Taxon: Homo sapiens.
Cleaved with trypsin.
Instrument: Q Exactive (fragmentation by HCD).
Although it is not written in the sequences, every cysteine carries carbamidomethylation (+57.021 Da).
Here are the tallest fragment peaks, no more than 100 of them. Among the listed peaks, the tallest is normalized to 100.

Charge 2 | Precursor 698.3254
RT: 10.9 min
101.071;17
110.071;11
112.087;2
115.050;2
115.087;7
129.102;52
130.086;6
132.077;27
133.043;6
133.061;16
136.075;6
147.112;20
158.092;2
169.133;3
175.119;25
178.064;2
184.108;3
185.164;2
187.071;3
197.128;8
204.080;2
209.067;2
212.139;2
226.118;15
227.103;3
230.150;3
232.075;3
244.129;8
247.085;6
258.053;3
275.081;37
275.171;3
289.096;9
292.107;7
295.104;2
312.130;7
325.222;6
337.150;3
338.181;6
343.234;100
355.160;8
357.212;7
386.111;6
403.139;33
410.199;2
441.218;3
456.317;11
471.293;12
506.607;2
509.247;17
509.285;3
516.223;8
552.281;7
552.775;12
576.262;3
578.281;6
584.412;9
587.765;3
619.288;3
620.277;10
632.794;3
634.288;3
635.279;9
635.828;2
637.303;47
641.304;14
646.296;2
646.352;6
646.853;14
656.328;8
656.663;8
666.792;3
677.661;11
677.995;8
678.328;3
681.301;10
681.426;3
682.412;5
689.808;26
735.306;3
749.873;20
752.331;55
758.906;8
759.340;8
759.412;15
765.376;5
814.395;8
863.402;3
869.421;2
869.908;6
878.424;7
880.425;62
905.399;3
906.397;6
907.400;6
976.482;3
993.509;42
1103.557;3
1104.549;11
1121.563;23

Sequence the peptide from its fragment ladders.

The precursor at m/z 698.3254, charge 2+, has a neutral mass of 1394.636 Da.

Take water plus a proton (19.018) as the start and read the y series from the C-terminus:
y1 175.119: +156.101 = R
y2 338.181: +163.062 = Y
y4 509.247: +171.066 = maybe G + N; order not shown
y5 637.303: +128.056 = Q
y6 752.331: +115.028 = D
y7 880.425: +128.094 = K
y8 993.509: +113.084 = L/I
y9 1121.563: +128.054 = Q
The gap from the last y ion to the whole peptide (MH+) is 274.08, which corresponds to maybe C(+57.02) + N; order not shown

b ladder, starting at 1.007 for a proton, read from the N-terminus:
b2 275.081: +274.074 = maybe C(+57.02) + N; order not shown
b3 403.139: +128.058 = Q
b4 516.223: +113.084 = L/I
b6 759.340: +243.117 = maybe D + K, or G + W, or R + S; order not shown

Sequence with mass gaps: [274.074 Da]QLKDQ[171.066 Da]YR. Leu and Ile weigh the same, so both are written L.

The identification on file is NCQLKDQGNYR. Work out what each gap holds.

274.074: NC[Carbamidomethyl], 274.074 by calculation
171.066: GN, 171.064 by calculation
Its calculated mass is 1394.636 Da, and the precursor gives 1394.636.

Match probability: 99%
Labelled peaks:
101.07 → immonium Q
112.09 → immonium R-17
133.04 → immonium C(cam)
136.08 → immonium Y
158.09 → y1-17
175.12 → y1
244.13 → int. KD
247.09 → a2
258.05 → b2-17
275.08 → b2
289.10 → int. CQ
338.18 → y2
357.21 → int. LKD
386.11 → b3-17
403.14 → b3
509.25 → y4
516.22 → b4
552.28 → y9-18^2
552.78 → y9-17^2
620.28 → y5-17
632.79 → y10-17^2
637.30 → y5
641.30 → y10^2
689.81 → precursor-17^2
735.31 → y6-17
752.33 → y6
759.34 → b6
863.40 → y7-17
880.43 → y7
976.48 → y8-17
993.51 → y8
1103.56 → y9-18
1104.55 → y9-17
1121.56 → y9